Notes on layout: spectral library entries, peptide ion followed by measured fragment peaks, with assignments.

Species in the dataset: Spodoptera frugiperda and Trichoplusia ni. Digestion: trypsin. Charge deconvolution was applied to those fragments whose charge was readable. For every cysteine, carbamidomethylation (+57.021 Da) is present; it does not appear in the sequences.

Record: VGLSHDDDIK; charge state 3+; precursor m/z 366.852
[110.072,618] immonium H
[120.081,90]
[129.102,885] a(2)
[130.086,598] y(1)-NH3
[136.076,77]
[143.118,616] internal GL-CO
[147.113,999] y(1)
[150.066,36]
[156.077,40]
[157.097,83] b(2)
[158.092,33]
[166.061,43]
[171.113,155] internal GL
[175.119,128]
[179.093,45]
[197.104,91] internal SH-CO
[201.124,34] internal LS
[207.088,39] internal SH-H2O
[208.072,58]
[221.103,99]
[225.098,328] internal SH
[242.186,102] a(3)
[249.098,87]
[253.093,130] internal HD
[260.197,872] y(2)
[267.109,38]
[308.171,35]
[322.115,35] internal SHD-H2O
[338.182,119] internal LSH
[340.125,102] internal SHD
[346.088,97] internal DDD
[348.163,34]
[375.224,55] y(3)
[377.193,50]
[381.225,37]
[395.204,76] internal GLSH
[402.245,51]
[421.257,36]
[455.152,96] internal SHDD
[465.137,32]
[467.224,102]
[478.278,33]
[483.148,449] internal HDDD
[490.250,70] y(4)
[510.231,81]
[552.168,100]
[568.237,52]
[570.179,512]
[596.230,54]
[604.283,106]
[605.278,151] y(5)
[625.257,66]
[655.266,45]
[665.252,35]
[683.263,136]
[705.247,34]
[715.314,50]
[722.274,83]
[731.374,36]
[740.284,387]
[742.337,193] y(6)
[811.356,33] y(7)-H2O
[829.368,293] y(7)
[999.472,33] y(9)
Confidence in the match: 0.99

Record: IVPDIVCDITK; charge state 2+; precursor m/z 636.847
[129.101,18] y(1)-H2O
[136.075,19]
[147.112,28] y(1)
[185.092,48] internal PD-CO
[185.165,207] a(2)
[213.087,199] internal PD
[213.160,70] b(2)
[248.161,37] y(2)
[326.171,116] internal PDI
[361.245,29] y(3)
[375.135,19] internal VCD
[397.244,23] a(4)
[425.237,28] b(4)
[476.272,20] y(4)
[488.214,20] internal DIVC
[490.194,10] internal CDIT
[563.800,29]
[700.298,88] internal PDIVCD
[735.372,222] y(6)
[813.382,35]
[848.454,223] y(7)
[963.482,326] y(8)
[1029.537,47]
[1060.534,999] y(9)
Confidence in the match: 0.99

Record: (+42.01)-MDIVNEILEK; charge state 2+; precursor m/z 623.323
[129.102,22] y(1)-H2O
[130.087,30] y(1)-NH3
[146.064,183] a(1)
[147.113,69] y(1)
[174.059,274] b(1)
[178.208,11]
[185.165,22] internal IV-CO
[201.124,287] internal DI-CO
[213.161,14] internal IV
[214.119,37] internal VN
[229.119,77] internal DI
[240.134,16]
[243.133,27] internal EI
[244.093,85] internal NE
[258.145,80] y(2)-H2O
[276.155,91] y(2)
[289.086,306] b(2)
[329.183,15]
[343.161,130] internal VNE
[356.165,16]
[356.218,16] internal EIL
[357.177,137] internal NEI
[374.175,171] a(3)
[389.240,237] y(3)
[402.170,239] b(3)
[411.224,17]
[428.251,14]
[456.246,94] internal IVNE
[470.262,58] internal NEIL
[501.239,70] b(4)
[502.323,120] y(4)
[569.333,40]
[571.273,65]
[585.289,18]
[599.305,24]
[613.352,23] y(5)-H2O
[631.366,83] y(5)
[684.359,29]
[698.374,34]
[727.406,15] y(6)-H2O
[728.382,49] y(6)-NH3
[744.322,46] b(6)
[745.411,619] y(6)
[756.375,30]
[826.469,20] y(7)-H2O
[827.450,31] y(7)-NH3
[844.479,999] y(7)
[855.446,17]
[957.564,122] y(8)
[1054.571,21] y(9)-H2O
[1072.588,314] y(9)
Confidence in the match: 0.99